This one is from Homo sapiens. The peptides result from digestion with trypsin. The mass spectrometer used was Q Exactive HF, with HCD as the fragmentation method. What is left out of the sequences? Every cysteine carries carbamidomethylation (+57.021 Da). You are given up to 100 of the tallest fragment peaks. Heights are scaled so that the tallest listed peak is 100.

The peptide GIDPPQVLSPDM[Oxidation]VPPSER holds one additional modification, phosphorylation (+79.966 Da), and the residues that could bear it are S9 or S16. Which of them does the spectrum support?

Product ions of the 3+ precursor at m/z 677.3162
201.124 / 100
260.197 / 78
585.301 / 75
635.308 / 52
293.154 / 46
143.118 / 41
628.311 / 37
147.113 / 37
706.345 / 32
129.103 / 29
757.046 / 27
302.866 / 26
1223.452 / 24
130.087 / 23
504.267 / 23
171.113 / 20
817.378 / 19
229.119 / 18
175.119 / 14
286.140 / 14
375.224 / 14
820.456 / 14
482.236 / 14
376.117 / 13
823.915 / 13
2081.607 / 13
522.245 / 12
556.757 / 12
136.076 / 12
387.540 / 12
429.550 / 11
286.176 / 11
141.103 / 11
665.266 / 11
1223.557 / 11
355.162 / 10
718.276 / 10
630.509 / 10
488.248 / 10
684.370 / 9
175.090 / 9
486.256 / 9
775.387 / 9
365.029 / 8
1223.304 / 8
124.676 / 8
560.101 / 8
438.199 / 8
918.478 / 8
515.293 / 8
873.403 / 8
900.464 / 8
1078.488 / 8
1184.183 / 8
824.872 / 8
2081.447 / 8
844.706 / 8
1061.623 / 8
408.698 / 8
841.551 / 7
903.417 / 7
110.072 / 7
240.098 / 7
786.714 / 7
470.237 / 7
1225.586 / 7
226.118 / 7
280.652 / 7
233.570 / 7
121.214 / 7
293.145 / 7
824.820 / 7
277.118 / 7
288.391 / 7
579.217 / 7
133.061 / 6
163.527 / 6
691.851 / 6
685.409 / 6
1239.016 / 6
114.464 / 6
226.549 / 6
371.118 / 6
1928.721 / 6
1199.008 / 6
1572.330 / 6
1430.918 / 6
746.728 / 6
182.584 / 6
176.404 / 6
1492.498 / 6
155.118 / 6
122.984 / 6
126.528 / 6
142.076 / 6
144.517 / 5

S9 is the modified position, so the peptide reads GIDPPQVLS[Phospho]PDM[Oxidation]VPPSER. The ion evidence from y5²⁺ at 293.154, y9²⁺ at 522.245 and y5 at 585.301 matches a modified S9 and not a modification on S16.

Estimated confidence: almost certain
Interpreted peaks:
143.118	a2
171.113	b2
175.119	y1
286.140	b3
293.154	y5²⁺
438.199	internal-DPPQ
470.237	y4-H2O
488.248	y4
522.245	y9²⁺
556.757	y10-H3PO4²⁺
585.301	y5
684.370	y6
775.387	y14-H3PO4²⁺
820.456	b8
823.915	y15-H3PO4²⁺
1225.586	y11-H3PO4